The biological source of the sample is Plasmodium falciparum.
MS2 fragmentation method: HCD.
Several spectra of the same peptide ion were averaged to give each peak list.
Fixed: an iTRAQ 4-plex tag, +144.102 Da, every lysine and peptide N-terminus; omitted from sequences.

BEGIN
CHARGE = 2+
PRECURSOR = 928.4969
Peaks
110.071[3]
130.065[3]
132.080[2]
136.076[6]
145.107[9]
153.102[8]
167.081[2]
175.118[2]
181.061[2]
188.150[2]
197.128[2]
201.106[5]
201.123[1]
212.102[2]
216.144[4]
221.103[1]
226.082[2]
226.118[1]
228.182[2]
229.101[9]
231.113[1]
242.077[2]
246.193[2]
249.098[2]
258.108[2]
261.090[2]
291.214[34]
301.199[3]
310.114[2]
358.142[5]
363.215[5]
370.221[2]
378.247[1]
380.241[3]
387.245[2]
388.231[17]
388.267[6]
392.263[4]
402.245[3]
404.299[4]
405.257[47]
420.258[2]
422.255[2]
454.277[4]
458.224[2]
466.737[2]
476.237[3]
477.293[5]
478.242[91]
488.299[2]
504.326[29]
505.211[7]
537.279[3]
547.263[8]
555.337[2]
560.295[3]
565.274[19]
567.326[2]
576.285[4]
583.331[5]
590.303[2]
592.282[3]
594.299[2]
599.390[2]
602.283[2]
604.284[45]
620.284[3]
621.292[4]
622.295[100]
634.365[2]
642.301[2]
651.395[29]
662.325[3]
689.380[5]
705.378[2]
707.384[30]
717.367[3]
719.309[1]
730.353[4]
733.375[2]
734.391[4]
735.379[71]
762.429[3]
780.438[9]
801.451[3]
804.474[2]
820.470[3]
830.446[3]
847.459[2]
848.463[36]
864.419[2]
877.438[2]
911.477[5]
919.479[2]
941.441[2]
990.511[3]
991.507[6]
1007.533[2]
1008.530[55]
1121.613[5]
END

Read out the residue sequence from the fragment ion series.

Precursor neutral mass is 1854.979 Da (m/z 928.4969, charge state 2+).

The y ladder begins at 19.018 (water plus a proton) and is read from the C-terminus:
y1 291.214: +272.196 = K(+144.10)
y2 405.257: +114.043 = N
y3 504.326: +99.069 = V
y4 651.395: +147.069 = F
y5 780.438: +129.043 = E
y6 911.477: +131.039 = M
y7 1008.530: +97.053 = P
y8 1121.613: +113.083 = L/I
From the last y ion up to MH+: 734.37 = a gap of unknown composition

b series, N-terminal residue first, counted from a proton (1.007):
b1 216.144: +215.137 = A with the terminal +144.10
b2 363.215: +147.071 = F
b3 478.242: +115.027 = D
b4 565.274: +87.032 = S
b5 622.295: +57.021 = G
b6 735.379: +113.084 = L/I
b7 848.463: +113.084 = L/I

The assignment is AFDSGIIPMEFVNK, and calculation gives its mass as 1854.979 Da. The mass differences alone cannot distinguish L from I.

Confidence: 0.99
Annotation:
whole tag 145.107
a1 188.150
int. PM-CO 201.106
b1 216.144
int. PM 229.101
int. ME 261.090
y1 291.214
int. PME 358.142
b2 363.215
y2-H2O 387.245
y2-NH3 388.231
y2 405.257
b3 478.242
y3 504.326
int. PMEF 505.211
a4 537.279
b4-H2O 547.263
b4 565.274
a5 594.299
b5-H2O 604.284
b5 622.295
y4-NH3 634.365
y4 651.395
a6 707.384
b6-H2O 717.367
b6 735.379
y5-H2O 762.429
y5 780.438
a7 820.470
b7-H2O 830.446
b7 848.463
y6 911.477
y7-H2O 990.511
y7-NH3 991.507
y7 1008.530
y8 1121.613